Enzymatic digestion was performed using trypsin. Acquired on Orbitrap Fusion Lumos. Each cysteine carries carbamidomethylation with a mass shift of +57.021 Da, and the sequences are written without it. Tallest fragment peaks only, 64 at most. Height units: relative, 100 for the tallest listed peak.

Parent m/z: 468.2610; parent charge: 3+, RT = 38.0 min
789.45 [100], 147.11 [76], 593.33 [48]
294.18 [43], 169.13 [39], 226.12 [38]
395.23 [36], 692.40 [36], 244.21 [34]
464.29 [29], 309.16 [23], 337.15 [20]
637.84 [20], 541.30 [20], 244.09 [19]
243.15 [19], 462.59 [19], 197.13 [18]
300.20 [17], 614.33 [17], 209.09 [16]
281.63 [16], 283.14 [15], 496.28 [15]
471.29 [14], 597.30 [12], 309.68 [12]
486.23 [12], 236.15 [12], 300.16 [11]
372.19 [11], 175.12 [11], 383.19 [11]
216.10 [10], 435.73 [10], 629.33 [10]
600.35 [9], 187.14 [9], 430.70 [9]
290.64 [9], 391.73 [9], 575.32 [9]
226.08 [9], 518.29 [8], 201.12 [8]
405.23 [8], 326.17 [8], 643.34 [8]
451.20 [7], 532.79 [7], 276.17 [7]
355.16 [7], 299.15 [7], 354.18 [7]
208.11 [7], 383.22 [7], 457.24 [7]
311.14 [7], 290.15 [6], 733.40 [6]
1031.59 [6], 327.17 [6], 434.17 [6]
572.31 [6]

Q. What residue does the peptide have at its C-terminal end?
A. The residue is lysine (K).

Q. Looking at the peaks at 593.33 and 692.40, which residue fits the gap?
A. The separation is 99.07, consistent with valine (V) at residue mass 99.07.

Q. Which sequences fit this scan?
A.
1. KNENKPVEGLFK | very high, 99%

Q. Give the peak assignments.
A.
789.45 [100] [y7], 147.11 [76] [y1], 593.33 [48] [y5]
294.18 [43] [y2], 169.13 [39] [int(PV-CO)], 226.12 [38] [b2-NH3]
395.23 [36] [y7^2], 692.40 [36] [y6], 244.21 [34] [?]
464.29 [29] [y4], 309.16 [23] [?], 337.15 [20] [?]
637.84 [20] [y11^2], 541.30 [20] [?], 244.09 [19] [int(NE)]
243.15 [19] [b2], 462.59 [19] [p-NH3^3], 197.13 [18] [int(PV)]
300.20 [17] [?], 614.33 [17] [b5], 209.09 [16] [?]
281.63 [16] [?], 283.14 [15] [?], 496.28 [15] [int(PVEGL)]
471.29 [14] [?], 597.30 [12] [b5-NH3], 309.68 [12] [?]
486.23 [12] [b4], 236.15 [12] [?], 300.16 [11] [int(EGL)]
372.19 [11] [b3], 175.12 [11] [?], 383.19 [11] [int(PVEG)]
216.10 [10] [int(NE-CO)], 435.73 [10] [?], 629.33 [10] [y11-NH3^2]
600.35 [9] [?], 187.14 [9] [?], 430.70 [9] [?]
290.64 [9] [?], 391.73 [9] [?], 575.32 [9] [y5-H2O]
226.08 [9] [int(NE-H2O)], 518.29 [8] [?], 201.12 [8] [?]
405.23 [8] [?], 326.17 [8] [int(PVE)], 643.34 [8] [int(PVEGLF)]
451.20 [7] [?], 532.79 [7] [?], 276.17 [7] [y2-H2O]
355.16 [7] [b3-NH3], 299.15 [7] [b5-NH3^2], 354.18 [7] [b3-H2O]
208.11 [7] [?], 383.22 [7] [?], 457.24 [7] [?]
311.14 [7] [?], 290.15 [6] [?], 733.40 [6] [?]
1031.59 [6] [y9], 327.17 [6] [?], 434.17 [6] [?]
572.31 [6] [?]